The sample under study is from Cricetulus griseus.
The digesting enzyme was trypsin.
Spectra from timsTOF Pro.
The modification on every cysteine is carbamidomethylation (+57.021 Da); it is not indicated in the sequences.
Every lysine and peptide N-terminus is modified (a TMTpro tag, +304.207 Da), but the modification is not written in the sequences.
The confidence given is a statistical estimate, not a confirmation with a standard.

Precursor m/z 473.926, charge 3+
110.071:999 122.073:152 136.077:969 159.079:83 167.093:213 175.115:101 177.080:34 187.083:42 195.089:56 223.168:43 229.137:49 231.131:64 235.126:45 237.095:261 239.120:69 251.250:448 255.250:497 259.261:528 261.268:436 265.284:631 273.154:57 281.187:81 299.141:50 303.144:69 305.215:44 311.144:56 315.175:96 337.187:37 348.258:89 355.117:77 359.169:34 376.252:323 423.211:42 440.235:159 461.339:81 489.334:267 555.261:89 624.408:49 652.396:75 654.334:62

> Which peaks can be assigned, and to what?
440.24 y4
555.26 y5 +D
654.33 y6 +V
376.25 b1 +A
489.33 b2 +L
652.40 b3 +Y
423.21 y4-NH3
348.26 a1
461.34 a2
624.41 a3
167.09 int GH-CO
195.09 int GH
110.07 H immonium
136.08 Y immonium
305.22 whole tag

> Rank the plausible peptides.
ALYNVDAGHR
Confidence: very strong